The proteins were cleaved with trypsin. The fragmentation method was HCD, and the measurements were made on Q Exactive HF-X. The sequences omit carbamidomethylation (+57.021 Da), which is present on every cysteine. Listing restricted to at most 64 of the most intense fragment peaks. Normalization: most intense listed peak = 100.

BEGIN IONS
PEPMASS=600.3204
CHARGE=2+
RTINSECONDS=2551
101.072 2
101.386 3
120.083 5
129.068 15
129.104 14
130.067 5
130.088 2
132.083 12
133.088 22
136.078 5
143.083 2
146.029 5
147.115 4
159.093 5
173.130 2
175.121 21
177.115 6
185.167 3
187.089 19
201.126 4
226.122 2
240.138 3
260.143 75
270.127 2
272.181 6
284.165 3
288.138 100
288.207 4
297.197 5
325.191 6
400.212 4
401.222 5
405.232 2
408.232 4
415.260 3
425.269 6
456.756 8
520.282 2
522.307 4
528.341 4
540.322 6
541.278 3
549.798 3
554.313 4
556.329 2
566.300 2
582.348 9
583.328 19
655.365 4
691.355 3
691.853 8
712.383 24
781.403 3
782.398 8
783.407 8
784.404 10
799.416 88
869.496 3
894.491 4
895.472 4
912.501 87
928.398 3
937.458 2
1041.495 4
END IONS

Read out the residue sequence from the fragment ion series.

At charge 2+, a precursor m/z of 600.3204 gives a neutral mass of 1198.626 Da.

y-ion ladder, read starting at the C-terminus, from H2O plus a proton (19.018):
y1 175.121: +156.103 = R
y2 288.207: +113.086 = L/I
y3 425.269: +137.062 = H
y4 554.313: +129.044 = E
y5 655.365: +101.052 = T
y6 712.383: +57.018 = G
y7 799.416: +87.033 = S
y8 912.501: +113.085 = L/I
Whole peptide (MH+) minus the last y ion: 287.13 = tentatively M + R, or T + W, order unknown

b-ion series, N-terminus onward, starting at 1.007 (a proton):
b2 288.138: +287.131 = tentatively M + R, or T + W, order unknown
b3 401.222: +113.084 = L/I

So far the sequence reads <287.131>LSGTEHLR, with masses in place of the unread parts. L is written for L/I.

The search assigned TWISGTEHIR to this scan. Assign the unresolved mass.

287.131: TW, 287.127 by calculation
The whole peptide comes to 1198.609 Da, against 1198.626 measured.

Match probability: 0.99
What each peak is:
  159.093 immonium W
  173.130 internal IS-28
  175.121 y1
  201.126 internal IS
  260.143 a2
  270.127 b2-18
  288.138 b2
  288.207 y2
  400.212 y7(2+)
  401.222 b3
  425.269 y3
  456.756 y8(2+)
  541.278 y9-17(2+)
  549.798 y9(2+)
  554.313 y4
  655.365 y5
  712.383 y6
  781.403 y7-18
  799.416 y7
  894.491 y8-18
  895.472 y8-17
  912.501 y8